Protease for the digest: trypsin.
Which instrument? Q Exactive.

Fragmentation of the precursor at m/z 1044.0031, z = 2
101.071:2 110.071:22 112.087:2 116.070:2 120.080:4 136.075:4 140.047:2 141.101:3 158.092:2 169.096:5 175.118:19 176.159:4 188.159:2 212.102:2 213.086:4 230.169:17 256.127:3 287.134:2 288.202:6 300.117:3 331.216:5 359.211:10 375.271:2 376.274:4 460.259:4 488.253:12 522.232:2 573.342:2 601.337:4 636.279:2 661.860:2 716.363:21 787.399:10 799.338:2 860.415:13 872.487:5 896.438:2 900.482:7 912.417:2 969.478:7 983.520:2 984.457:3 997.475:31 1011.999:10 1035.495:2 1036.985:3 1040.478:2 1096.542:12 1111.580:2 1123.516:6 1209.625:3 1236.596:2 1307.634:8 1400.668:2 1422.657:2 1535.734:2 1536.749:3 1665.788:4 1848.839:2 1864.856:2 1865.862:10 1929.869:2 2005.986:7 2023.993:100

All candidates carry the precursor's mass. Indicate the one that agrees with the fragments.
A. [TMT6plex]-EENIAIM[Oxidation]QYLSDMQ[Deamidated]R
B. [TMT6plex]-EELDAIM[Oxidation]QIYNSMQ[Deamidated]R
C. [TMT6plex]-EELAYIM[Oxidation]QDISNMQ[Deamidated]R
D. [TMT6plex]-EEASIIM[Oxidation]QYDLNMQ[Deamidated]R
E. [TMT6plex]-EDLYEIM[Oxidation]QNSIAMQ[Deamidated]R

Answer B: [TMT6plex]-EELDAIM[Oxidation]QIYNSMQ[Deamidated]R.

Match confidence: 99%
Fragment annotation: 716.363: b4, 175.118: y1, 230.169: whole tag, 488.253: b2, 787.399: b5, 1011.999: precursor-CH4SO++, 359.211: b1, 1307.634: y11-CH4SO, 900.482: b6, 1123.516: y9-CH4SO, 331.216: a1, 872.487: a6, 136.075: imm. Y, 601.337: b3, 460.259: a2, 799.338: y6, 1422.657: y12-CH4SO, 1111.580: b8-CH4SO, 158.092: y1-NH3, 983.520: b7-CH4SO, 573.342: a3, 101.071: imm. Q, 287.134: y2-NH3, 522.232: y4, 1040.478: y8, 1236.596: y10-CH4SO, 112.087: imm. R-NH3, 636.279: y5, 912.417: y7